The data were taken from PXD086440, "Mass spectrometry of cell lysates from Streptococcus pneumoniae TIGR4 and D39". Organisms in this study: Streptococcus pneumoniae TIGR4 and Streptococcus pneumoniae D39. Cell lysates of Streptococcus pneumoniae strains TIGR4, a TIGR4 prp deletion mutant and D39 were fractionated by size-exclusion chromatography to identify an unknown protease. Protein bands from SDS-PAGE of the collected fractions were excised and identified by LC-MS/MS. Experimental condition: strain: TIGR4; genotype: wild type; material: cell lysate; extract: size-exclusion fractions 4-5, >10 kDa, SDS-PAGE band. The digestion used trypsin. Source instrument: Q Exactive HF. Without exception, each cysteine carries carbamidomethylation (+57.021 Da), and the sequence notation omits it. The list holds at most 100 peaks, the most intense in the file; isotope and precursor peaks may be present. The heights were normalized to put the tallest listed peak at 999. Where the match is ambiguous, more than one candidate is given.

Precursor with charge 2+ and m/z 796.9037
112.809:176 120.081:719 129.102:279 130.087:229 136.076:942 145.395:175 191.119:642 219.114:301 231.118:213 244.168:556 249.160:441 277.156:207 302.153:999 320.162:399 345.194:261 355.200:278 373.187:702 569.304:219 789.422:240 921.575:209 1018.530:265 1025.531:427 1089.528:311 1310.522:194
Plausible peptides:
1) AFTAIANDGVM[Oxidation]LEPK [strong]
PTMs: oxidation on M11; Precursor error: +0.8 ppm; Bond coverage: 5 of 14; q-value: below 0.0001; Neutral mass: 1591.793 Da; Order not fixed by the main ion series: A1-F2, A4-I5, A6-D8, G9-E13, P14-K15
Annotated peaks: 302.153: b3-H2O+, 120.081: imm. F, 373.187: b4-H2O+, 191.119: a2+, 244.168: y2+, 1025.531: y10-CH4SO+, 320.162: b3+, 1089.528: y10+, 219.114: b2+, 129.102: y1-H2O+, 355.200: y3-H2O+, 789.422: y7+, 130.087: y1-NH3+